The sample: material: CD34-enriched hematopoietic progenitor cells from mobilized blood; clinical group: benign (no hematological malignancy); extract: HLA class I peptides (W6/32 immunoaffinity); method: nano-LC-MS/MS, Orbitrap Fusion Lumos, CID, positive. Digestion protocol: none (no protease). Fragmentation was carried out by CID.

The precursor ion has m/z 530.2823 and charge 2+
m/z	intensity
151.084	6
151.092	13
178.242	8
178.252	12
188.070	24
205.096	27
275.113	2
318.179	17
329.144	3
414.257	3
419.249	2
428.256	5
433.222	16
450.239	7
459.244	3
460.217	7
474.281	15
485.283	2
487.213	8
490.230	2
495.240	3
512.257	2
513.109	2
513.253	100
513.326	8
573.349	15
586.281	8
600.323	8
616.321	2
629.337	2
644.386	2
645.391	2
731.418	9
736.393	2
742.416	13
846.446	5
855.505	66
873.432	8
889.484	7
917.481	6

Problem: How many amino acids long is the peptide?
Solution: Peptide length = 10 residues.

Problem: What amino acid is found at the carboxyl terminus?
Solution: Tryptophan, symbol W.

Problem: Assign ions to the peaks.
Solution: 205.096 y1 +W; 318.179 y2 +L; 474.281 y3 +R; 573.349 y4 +V; 644.386 y5 +A; 731.418 y6 +S; 846.446 y7 +D; 917.481 y8 +A; 459.244 y8 2+; 329.144 b4; 487.213 b6 +SA; 586.281 b7 +V; 450.239 y8-H2O 2+

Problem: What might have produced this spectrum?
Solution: AAADSAVRLW
Posterior probability: 99%

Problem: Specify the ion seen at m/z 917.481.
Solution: Identity of m/z 917.481: y8 - the last 8 residues (ADSAVRLW), charge 1+.